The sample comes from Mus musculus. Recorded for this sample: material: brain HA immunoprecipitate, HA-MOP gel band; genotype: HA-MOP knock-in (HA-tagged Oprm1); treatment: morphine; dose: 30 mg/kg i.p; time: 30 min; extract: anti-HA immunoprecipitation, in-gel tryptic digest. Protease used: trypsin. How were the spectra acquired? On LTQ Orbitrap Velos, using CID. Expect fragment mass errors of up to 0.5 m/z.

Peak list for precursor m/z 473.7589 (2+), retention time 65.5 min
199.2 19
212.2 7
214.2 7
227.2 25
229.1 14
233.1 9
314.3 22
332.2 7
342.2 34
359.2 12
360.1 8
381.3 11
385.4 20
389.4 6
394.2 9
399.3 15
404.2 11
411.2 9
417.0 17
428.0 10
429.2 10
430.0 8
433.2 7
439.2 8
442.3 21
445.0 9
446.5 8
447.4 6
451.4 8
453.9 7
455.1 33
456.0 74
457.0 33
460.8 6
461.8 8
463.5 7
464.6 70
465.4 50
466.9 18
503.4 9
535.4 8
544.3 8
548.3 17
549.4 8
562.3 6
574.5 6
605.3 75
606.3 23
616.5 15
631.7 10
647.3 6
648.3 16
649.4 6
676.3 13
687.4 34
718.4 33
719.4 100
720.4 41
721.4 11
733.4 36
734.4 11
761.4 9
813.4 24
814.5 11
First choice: EVLSEELK
Certainty: possible
Observed mass: 945.503 Da
Marked peaks:
ion	m/z
y(3)	389.4
y(5)	605.3
y(6)	718.4
b(2)	229.1
b(3)	342.2
b(4)	429.2
b(6)	687.4
b(4)-H2O	411.2
a(3)	314.3
parent-H2O++	464.6
y(5) isotope	606.3